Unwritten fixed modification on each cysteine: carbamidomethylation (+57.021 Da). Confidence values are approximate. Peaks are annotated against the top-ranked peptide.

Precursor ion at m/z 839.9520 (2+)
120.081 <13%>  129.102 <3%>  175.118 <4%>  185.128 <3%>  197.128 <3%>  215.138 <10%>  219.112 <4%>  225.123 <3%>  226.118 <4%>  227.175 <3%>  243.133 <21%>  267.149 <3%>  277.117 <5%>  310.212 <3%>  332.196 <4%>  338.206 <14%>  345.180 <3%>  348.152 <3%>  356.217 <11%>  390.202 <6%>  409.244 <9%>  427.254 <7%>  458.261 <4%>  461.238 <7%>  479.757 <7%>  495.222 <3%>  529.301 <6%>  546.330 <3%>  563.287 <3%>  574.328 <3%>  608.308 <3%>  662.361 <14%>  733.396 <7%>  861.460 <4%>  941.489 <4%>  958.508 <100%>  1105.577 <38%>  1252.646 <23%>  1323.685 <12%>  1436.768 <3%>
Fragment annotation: 958.508 = y(8); 1105.577 = y(9); 1252.646 = y(10); 243.133 = b(2); 338.206 = b(3)-H2O; 662.361 = y(5); 120.081 = immonium F; 1323.685 = y(11); 356.217 = b(3); 215.138 = a(2); 409.244 = b(4)-H2O; 733.396 = y(6); 479.757 = y(8)++; 427.254 = b(4); 332.196 = internal LAF; 861.460 = y(7); 941.489 = y(8)-NH3; 175.118 = y(1); 219.112 = internal AF; 226.118 = internal PQ; 574.328 = b(5); 546.330 = a(5); 185.128 = internal LA; 227.175 = internal LL; 225.123 = b(2)-H2O; 1436.768 = y(12)
Best hit: ELLAFFPQAPIYNR
Certainty: very strong
Modifications: none | Calculated monoisotopic mass: 1677.8879 Da | Mass error: +0.9 ppm | Matched intensity: 86% | Cleavages seen: 9 of 13 | Taxon: Bacillus atrophaeus | Stretches of unproven order: E1-L2, P10-N13

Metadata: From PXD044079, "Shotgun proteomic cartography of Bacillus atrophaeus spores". Taxon: Bacillus atrophaeus ATCC 9372. Sample details: strain: ATCC 9372; material: spores; extract: SDS-PAGE single band, trypsin digest. The enzyme used for digestion was trypsin. Data acquired on Q Exactive HF.